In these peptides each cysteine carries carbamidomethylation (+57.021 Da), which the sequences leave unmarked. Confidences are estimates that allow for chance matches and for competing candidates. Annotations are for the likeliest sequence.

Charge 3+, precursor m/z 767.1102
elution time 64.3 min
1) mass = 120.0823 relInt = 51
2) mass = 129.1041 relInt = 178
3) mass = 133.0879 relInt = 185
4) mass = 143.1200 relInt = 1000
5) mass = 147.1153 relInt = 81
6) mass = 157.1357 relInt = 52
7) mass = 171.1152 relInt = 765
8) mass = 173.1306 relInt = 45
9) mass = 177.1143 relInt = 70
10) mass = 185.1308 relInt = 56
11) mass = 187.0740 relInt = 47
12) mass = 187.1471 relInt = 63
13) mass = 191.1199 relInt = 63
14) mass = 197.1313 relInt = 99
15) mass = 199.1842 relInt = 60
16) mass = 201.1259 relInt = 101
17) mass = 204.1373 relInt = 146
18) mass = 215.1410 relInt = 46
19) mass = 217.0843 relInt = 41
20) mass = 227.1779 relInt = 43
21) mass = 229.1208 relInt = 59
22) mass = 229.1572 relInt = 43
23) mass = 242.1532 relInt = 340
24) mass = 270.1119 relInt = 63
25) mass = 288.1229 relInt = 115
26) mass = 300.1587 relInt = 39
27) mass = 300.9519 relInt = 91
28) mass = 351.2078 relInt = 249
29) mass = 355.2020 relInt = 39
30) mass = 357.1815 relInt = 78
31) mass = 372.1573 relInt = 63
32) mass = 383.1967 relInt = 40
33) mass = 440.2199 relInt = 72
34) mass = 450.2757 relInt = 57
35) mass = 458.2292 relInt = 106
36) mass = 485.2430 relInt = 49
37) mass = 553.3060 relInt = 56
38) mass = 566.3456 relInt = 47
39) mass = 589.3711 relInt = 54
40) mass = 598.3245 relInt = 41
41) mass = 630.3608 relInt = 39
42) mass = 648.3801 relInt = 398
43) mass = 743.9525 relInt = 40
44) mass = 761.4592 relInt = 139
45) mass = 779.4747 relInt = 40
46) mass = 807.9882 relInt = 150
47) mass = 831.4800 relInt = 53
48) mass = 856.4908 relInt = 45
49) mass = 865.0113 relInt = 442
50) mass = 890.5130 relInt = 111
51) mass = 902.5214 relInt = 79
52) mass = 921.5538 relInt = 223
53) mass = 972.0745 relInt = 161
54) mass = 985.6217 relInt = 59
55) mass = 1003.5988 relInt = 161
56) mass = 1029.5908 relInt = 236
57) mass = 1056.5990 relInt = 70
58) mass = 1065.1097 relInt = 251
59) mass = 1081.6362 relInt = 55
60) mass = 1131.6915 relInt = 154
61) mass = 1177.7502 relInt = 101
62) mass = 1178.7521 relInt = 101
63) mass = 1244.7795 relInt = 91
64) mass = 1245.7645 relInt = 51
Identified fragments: 120.08 [imm(F)] | 129.10 [y1-H2O] | 143.12 [a2] | 147.12 [y1] | 157.14 [int. LA-CO] | 171.12 [b2] | 173.13 [int. TV-CO] | 185.13 [int. LA] | 187.07 [int. AD] | 187.15 [int. TI-CO] | 197.13 [int. TI-H2O] | 199.18 [int. II-CO] | 201.13 [int. TV] | 204.14 [y2] | 215.14 [int. TI] | 217.08 [int. DT] | 227.18 [int. II] | 242.15 [b3] | 270.11 [int. ADT-H2O] | 288.12 [int. ADT] | 300.16 [int. LAD] | 351.21 [y3] | 357.18 [b4] | 372.16 [int. NGAE] | 440.22 [b5-H2O] | 450.28 [y4] | 458.23 [b5] | 553.31 [b6-H2O] | 566.35 [y10(2+)] | 648.38 [y6] | 743.95 [y13(2+)] | 761.46 [y7] | 779.47 [y14(2+)] | 807.99 [y15(2+)] | 856.49 [y16-NH3(2+)] | 865.01 [y16(2+)] | 890.51 [y8] | 921.55 [y17(2+)] | 972.07 [y18(2+)] | 1003.60 [y9] | 1029.59 [y19(2+)] | 1056.60 [y20-NH3(2+)] | 1065.11 [y20(2+)] | 1131.69 [y10] | 1244.78 [y11]
Interpretation: GLADTINGAEIIKLEIPTVFGK [firm]
Modified residues: none
Chemical formula: C105H175N25O32
Theoretical neutral mass: 2298.2835 Da
Precursor error: +11.0 ppm
Explained intensity: 84%
Bonds covered: 18 of 21
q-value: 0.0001
Source protein: Pyrrolidone-carboxylate peptidase (pcp, A0AAW8RAI6)
Protein positions: 25-46
Organism: Carnobacterium divergens
Neutral mass: 2298.309 Da
Order not shown by the fragments: G1-L2, E10-I11, P17-T18

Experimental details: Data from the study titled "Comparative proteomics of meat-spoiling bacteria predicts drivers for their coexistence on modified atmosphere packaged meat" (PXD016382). Conditions of this sample: material: bacterial cells; medium: meat simulation medium; time: exponential growth phase. Cleaved with trypsin. Instrument: Q Exactive HF-X; fragmentation: HCD.